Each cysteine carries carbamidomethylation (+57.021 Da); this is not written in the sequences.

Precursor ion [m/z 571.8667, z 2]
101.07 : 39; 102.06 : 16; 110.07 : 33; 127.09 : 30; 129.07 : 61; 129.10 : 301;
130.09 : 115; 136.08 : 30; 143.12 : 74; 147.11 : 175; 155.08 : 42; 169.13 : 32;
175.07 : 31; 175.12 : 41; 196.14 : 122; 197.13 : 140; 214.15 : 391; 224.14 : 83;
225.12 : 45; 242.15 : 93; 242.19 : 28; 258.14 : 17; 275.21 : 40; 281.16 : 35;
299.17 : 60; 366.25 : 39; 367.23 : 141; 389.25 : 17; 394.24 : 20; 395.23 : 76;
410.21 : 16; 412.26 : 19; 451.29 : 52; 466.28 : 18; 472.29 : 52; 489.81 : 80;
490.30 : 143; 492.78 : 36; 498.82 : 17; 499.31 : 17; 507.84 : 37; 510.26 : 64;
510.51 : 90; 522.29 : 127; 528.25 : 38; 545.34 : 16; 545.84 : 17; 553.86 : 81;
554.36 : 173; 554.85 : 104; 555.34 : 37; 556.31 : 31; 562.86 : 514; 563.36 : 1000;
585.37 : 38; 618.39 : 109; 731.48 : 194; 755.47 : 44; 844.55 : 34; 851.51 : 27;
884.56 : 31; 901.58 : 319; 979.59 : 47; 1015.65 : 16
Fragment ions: 101.07 (a1); 129.10 (y1-H2O); 130.09 (y1-NH3); 147.11 (y1); 214.15 (a2); 224.14 (b2-H2O); 225.12 (b2-NH3); 242.15 (b2); 242.19 (IK internal); 275.21 (y2); 281.16 (b3-H2O); 299.17 (b3); 366.25 (y6^2+); 389.25 (y3); 394.24 (b4-H2O); 395.23 (b4-NH3); 412.26 (b4); 451.29 (y8^2+); 472.29 (y4-H2O); 489.81 (b9-H2O^2+); 490.30 (y4); 507.84 (y9^2+); 562.86 (parent-H2O^2+); 563.36 (parent-NH3^2+); 618.39 (y5); 731.48 (y6); 844.55 (y7); 851.51 (b8-NH3); 884.56 (y8-NH3); 901.58 (y8); 979.59 (b9-NH3)
Top hit: QIGIIKTNKK (confidence 99%)
PTMs: none
Elemental formula: C51H95N15O14
Calculated monoisotopic mass: 1141.7183 Da
Error: +0.5 ppm
Bond coverage: 9 of 9
Measured neutral mass: 1141.719 Da

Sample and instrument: Species sampled: Homo sapiens. The sample: strain: HEK293T; medium: DMEM with 10% fetal calf serum and 2 mM glutamine; method: Q Exactive, HCD, label-free. The protein sample was treated with trypsin for digestion. Precursors were fragmented using HCD.